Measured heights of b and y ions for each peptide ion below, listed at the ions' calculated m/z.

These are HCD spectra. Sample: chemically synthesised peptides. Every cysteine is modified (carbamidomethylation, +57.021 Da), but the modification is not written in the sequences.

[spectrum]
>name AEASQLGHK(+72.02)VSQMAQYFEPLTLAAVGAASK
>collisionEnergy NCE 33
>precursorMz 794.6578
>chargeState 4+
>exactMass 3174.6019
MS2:
    (147.113,138) "y1"
    (201.087,269) "b2"
    (234.145,226) "y2"
    (272.124,65) "b3"
    (302.177,34) "y7++"
    (305.182,138) "y3"
    (359.156,30) "b4"
    (376.219,111) "y4"
    (394.203,69) "b11+++"
    (433.241,530) "y5"
    (487.215,132) "b5"
    (497.751,70) "b9++"
    (532.309,391) "y6"
    (547.285,137) "b10++"
    (549.830,199) "y12++"
    (590.801,39) "b11++"
    (600.299,83) "b6"
    (603.346,714) "y7"
    (654.831,236) "b12++"
    (674.383,999) "y8"
    (720.351,325) "b13++"
    (755.870,200) "b14++"
    (787.467,376) "y9"
    (794.379,939) "b8"
    (819.899,196) "b15++"
    (888.515,581) "y10"
    (901.431,280) "b16++"
    (994.495,207) "b9"
    (1001.599,95) "y11"
    (1039.486,100) "b18++"
    (1093.564,440) "b10"
    (1098.652,656) "y12"
    (1180.596,145) "b11"
    (1227.694,93) "y13"
    (1308.654,208) "b12"
    (1374.763,53) "y14"
    (1439.695,137) "b13"
    (1510.732,173) "b14"
    (1638.790,84) "b15"

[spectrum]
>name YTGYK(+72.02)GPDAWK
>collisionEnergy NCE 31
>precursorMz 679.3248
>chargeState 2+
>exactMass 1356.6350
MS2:
    (147.113,239) "y1"
    (265.118,334) "b2"
    (322.140,118) "b3"
    (333.192,187) "y2"
    (337.169,3) "y6++"
    (343.163,11) "b5++"
    (404.229,177) "y3"
    (437.227,120) "y7++"
    (485.203,34) "b4"
    (518.759,97) "y8++"
    (519.256,57) "y4"
    (547.269,41) "y9++"
    (597.793,61) "y10++"
    (606.272,3) "b10++"
    (616.309,244) "y5"
    (673.330,999) "y6"
    (685.319,26) "b5"
    (742.341,5) "b6"
    (873.446,497) "y7"
    (954.420,5) "b8"
    (1025.457,5) "b9"
    (1036.510,129) "y8"
    (1093.531,642) "y9"
    (1194.579,138) "y10"
    (1211.537,5) "b10"

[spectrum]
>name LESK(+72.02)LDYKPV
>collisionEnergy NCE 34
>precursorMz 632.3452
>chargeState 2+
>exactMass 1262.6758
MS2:
    (215.139,999) "y2"
    (243.134,194) "b2"
    (330.166,34) "b3"
    (343.234,92) "y3"
    (467.766,16) "y7++"
    (506.297,58) "y4"
    (530.282,33) "b4"
    (621.324,64) "y5"
    (734.408,93) "y6"
    (758.393,29) "b6"
    (934.524,13) "y7"
    (1021.556,94) "y8"
    (1150.599,34) "y9"

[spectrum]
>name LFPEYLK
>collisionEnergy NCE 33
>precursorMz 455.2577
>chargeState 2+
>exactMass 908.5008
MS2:
    (147.113,308) "y1"
    (260.197,200) "y2"
    (261.160,95) "b2"
    (325.181,291) "y5++"
    (423.260,325) "y3"
    (552.303,143) "y4"
    (649.356,999) "y5"
    (796.424,41) "y6"

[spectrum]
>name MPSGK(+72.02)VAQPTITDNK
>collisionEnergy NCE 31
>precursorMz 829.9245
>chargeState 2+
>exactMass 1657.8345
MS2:
    (147.113,326) "y1"
    (229.101,121) "b2"
    (261.156,513) "y2"
    (316.133,180) "b3"
    (373.154,186) "b4"
    (376.183,177) "y3"
    (477.230,573) "y4"
    (494.259,112) "y9++"
    (573.270,385) "b5"
    (590.314,112) "y5"
    (672.339,442) "b6"
    (743.376,180) "b7"
    (764.404,131) "y14++"
    (788.415,999) "y7"
    (871.434,538) "b8"
    (916.473,19) "y8"
    (987.511,591) "y9"
    (1069.535,99) "b10"
    (1086.579,287) "y10"
    (1182.619,36) "b11"
    (1283.666,18) "b12"
    (1343.717,78) "y12"
    (1430.749,190) "y13"

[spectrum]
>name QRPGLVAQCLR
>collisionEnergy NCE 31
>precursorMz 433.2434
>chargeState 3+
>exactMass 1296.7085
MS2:
    (175.119,972) "y1"
    (276.666,105) "b5++"
    (285.167,433) "b2"
    (288.203,229) "y2"
    (288.650,49) "y4++"
    (326.200,193) "b6++"
    (361.719,67) "b7++"
    (439.241,191) "b4"
    (448.234,314) "y3"
    (552.325,999) "b5"
    (576.292,655) "y4"
    (647.329,674) "y5"
    (651.394,237) "b6"
    (722.431,107) "b7"
    (746.398,51) "y6"
    (850.489,24) "b8"

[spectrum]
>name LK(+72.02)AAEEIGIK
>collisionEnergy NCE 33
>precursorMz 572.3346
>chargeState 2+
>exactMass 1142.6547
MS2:
    (147.113,142) "y1"
    (260.197,31) "y2"
    (314.207,261) "b2"
    (317.218,306) "y3"
    (385.245,89) "b3"
    (430.302,128) "y4"
    (456.282,9) "b4"
    (515.793,107) "y9++"
    (559.345,59) "y5"
    (585.324,17) "b5"
    (688.388,62) "y6"
    (714.367,23) "b6"
    (759.425,397) "y7"
    (830.462,999) "y8"
    (884.472,17) "b8"
    (1030.578,166) "y9"

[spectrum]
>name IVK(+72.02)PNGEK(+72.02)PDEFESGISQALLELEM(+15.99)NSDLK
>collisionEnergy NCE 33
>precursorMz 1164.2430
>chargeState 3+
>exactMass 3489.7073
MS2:
    (147.113,430) "y1"
    (213.160,229) "b2"
    (260.197,238) "y2"
    (375.224,176) "y3"
    (413.276,812) "b3"
    (462.256,193) "y4"
    (576.299,265) "y5"
    (723.334,406) "y6"
    (810.436,370) "b7"
    (852.377,425) "y7"
    (965.461,631) "y8"
    (1010.552,999) "b8"
    (1094.503,768) "y9"
    (1207.588,748) "y10"
    (1320.672,516) "y11"
    (1351.674,258) "b11"
    (1391.709,259) "y12"
    (1606.799,246) "y14"

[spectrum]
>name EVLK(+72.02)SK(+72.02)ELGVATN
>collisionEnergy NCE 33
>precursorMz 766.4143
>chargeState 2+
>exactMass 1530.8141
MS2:
    (133.061,974) "y1"
    (229.118,318) "b2"
    (234.108,999) "y2"
    (305.146,252) "y3"
    (342.202,93) "b3"
    (404.214,22) "y4"
    (452.243,34) "y8++"
    (461.235,49) "y5"
    (479.758,47) "b7++"
    (542.318,183) "b4"
    (564.811,85) "b9++"
    (574.320,37) "y6"
    (629.350,80) "b5"
    (829.467,99) "b6"
    (958.509,269) "b7"
    (1071.593,89) "b8"
    (1128.615,299) "b9"
    (1227.683,22) "b10"
    (1298.720,21) "b11"

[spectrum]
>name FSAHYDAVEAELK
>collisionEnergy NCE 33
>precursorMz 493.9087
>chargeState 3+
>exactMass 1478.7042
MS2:
    (147.113,586) "y1"
    (222.106,18) "b4++"
    (230.642,11) "y4++"
    (235.108,67) "b2"
    (260.197,871) "y2"
    (303.637,13) "b5++"
    (361.151,154) "b6++"
    (389.239,177) "y3"
    (396.669,27) "b7++"
    (443.204,216) "b4"
    (460.277,596) "y4"
    (510.725,15) "b9++"
    (587.791,329) "y10++"
    (589.319,999) "y5"
    (606.267,115) "b5"
    (623.309,65) "y11++"
    (666.825,167) "y12++"
    (688.388,240) "y6"
    (721.294,448) "b6"
    (759.425,180) "y7"
    (792.331,839) "b7"
    (874.452,302) "y8"
    (891.400,149) "b8"
    (1020.442,50) "b9"
    (1037.515,443) "y9"
    (1091.479,14) "b10"
    (1174.574,22) "y10"
    (1220.522,15) "b11"

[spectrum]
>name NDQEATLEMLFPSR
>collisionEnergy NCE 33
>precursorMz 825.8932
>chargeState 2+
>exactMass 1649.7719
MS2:
    (175.119,681) "y1"
    (230.077,263) "b2"
    (358.136,457) "b3"
    (359.204,999) "y3"
    (487.178,198) "b4"
    (506.272,599) "y4"
    (619.356,225) "y5"
    (750.397,429) "y6"
    (879.439,560) "y7"
    (992.523,490) "y8"
    (1093.571,849) "y9"
    (1164.608,863) "y10"
    (1293.651,520) "y11"
    (1421.709,103) "y12"

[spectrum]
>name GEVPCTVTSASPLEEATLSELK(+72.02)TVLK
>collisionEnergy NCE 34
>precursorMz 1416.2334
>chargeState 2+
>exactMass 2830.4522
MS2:
    (147.113,221) "y1"
    (187.071,502) "b2"
    (260.197,374) "y2"
    (286.140,433) "b3"
    (359.265,235) "y3"
    (383.193,189) "b4"
    (460.313,710) "y4"
    (660.429,820) "y5"
    (773.513,662) "y6"
    (902.556,306) "y7"
    (989.588,999) "y8"
    (1102.672,334) "y9"
    (1203.719,481) "y10"
    (1274.757,146) "y11"
    (1403.799,379) "y12"
    (1532.842,152) "y13"
    (1742.979,926) "y15"
    (1830.011,492) "y16"
    (1901.048,115) "y17"
    (1988.080,159) "y18"